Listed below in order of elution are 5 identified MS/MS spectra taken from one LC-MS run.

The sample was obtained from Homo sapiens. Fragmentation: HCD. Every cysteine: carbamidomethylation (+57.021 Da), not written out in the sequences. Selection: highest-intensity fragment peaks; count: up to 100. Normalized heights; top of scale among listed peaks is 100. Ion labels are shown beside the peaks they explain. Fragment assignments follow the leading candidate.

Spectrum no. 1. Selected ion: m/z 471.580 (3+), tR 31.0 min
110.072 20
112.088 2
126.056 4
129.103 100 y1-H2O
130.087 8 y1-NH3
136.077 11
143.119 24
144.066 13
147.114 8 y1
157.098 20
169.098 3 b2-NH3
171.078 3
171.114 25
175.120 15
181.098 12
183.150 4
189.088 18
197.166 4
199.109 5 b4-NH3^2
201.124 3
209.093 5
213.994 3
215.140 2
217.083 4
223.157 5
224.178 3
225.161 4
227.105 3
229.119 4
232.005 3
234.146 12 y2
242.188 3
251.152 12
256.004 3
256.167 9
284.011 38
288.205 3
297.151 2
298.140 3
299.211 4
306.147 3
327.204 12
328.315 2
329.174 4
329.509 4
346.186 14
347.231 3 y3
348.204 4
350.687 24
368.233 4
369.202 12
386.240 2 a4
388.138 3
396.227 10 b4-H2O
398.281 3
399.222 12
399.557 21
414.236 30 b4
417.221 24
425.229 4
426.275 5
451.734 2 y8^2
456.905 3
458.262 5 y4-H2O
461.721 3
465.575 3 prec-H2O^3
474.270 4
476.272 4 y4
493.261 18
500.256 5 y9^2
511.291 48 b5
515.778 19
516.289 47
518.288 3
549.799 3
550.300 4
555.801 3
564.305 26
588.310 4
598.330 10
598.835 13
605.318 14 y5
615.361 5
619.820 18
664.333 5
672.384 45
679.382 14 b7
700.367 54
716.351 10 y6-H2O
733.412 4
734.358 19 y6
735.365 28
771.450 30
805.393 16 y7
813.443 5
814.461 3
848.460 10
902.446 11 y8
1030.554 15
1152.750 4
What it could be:
#1 KGVEPPAEEELSK | 90%

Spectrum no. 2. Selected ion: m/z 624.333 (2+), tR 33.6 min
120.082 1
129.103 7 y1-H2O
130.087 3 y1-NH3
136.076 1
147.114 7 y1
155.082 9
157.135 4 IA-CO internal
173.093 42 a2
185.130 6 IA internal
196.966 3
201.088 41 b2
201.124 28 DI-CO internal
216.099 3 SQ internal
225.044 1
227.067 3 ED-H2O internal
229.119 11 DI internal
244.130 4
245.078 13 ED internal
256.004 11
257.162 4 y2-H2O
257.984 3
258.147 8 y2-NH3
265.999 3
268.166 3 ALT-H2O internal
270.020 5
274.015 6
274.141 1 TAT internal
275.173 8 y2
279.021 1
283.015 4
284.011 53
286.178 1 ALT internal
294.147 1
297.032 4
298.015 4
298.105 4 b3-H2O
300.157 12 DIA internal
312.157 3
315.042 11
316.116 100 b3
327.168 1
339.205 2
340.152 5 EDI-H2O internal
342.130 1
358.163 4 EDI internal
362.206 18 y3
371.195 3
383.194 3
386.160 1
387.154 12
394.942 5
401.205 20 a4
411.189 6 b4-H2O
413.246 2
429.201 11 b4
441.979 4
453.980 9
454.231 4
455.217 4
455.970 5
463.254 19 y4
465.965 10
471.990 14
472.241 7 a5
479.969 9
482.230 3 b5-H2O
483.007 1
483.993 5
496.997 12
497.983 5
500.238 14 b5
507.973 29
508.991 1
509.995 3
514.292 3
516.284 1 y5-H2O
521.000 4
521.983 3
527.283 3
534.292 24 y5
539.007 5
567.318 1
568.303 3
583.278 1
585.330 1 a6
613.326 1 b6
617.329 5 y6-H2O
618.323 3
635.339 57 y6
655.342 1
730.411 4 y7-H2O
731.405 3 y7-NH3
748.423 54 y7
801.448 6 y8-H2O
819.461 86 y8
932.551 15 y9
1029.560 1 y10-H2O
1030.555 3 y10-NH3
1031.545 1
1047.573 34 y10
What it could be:
#1 AEDIALTATSQK | 99%

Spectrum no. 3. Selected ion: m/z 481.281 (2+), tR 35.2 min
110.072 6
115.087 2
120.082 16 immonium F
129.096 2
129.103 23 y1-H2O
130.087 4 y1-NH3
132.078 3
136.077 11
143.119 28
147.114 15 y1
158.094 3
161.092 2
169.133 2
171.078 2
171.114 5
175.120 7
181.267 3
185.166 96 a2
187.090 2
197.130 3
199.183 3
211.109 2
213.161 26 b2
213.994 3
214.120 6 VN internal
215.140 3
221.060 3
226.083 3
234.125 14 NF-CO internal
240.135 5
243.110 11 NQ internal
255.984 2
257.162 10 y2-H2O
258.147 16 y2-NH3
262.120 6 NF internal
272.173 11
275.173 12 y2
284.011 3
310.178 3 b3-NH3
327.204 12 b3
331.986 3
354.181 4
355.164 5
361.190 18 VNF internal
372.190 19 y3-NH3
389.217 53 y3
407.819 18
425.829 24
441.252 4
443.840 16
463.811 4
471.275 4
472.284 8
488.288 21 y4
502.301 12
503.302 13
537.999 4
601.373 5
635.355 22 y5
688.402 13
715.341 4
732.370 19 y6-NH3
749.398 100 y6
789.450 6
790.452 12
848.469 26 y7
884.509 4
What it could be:
#1 IVNFVNQK | 99%

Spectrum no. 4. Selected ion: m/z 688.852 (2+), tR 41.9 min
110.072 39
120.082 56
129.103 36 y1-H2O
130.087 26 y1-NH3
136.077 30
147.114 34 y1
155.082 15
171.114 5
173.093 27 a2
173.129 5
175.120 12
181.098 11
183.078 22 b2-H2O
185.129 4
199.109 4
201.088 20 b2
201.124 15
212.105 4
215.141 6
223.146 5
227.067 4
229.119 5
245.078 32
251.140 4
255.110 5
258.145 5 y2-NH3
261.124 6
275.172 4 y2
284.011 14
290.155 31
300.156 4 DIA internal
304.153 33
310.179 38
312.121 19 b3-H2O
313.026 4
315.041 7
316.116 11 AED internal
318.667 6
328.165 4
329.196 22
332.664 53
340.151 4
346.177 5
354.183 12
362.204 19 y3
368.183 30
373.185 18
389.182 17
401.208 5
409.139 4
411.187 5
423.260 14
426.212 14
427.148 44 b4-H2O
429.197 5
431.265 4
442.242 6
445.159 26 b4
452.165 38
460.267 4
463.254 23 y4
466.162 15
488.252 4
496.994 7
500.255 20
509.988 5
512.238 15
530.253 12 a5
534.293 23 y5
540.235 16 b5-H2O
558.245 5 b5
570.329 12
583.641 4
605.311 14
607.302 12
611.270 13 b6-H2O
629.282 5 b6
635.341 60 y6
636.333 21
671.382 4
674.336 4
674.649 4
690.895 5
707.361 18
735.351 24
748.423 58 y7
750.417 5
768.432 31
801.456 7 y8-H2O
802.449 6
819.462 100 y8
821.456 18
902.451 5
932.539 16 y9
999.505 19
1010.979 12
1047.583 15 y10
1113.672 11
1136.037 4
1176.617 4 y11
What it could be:
#1 EAEDIALTATSQK | 99%

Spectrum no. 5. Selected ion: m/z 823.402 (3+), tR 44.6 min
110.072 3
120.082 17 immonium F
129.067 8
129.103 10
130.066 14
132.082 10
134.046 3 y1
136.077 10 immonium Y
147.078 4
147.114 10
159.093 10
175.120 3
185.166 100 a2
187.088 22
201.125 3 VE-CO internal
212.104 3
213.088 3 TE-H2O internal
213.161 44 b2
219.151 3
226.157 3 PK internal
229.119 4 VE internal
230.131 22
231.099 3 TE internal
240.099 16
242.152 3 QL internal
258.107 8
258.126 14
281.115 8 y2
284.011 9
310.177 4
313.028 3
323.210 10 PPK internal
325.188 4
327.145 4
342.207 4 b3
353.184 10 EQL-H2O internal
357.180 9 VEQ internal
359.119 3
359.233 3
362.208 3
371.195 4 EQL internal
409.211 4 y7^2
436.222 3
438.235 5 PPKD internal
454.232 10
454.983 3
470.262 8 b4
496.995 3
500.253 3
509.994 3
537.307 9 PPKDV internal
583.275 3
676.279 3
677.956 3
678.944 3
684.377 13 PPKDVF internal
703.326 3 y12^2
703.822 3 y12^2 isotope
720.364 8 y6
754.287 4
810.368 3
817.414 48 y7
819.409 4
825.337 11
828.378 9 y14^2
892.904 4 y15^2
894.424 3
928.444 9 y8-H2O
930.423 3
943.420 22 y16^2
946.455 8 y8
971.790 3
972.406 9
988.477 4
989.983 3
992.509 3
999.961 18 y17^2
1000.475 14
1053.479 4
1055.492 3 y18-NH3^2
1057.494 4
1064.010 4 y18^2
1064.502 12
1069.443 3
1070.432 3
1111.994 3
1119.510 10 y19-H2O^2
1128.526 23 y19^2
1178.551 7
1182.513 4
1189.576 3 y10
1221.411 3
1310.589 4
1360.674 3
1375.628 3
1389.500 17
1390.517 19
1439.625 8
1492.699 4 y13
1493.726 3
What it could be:
#1 LVEQLTEYSTDKDEPPKDVFD | 99%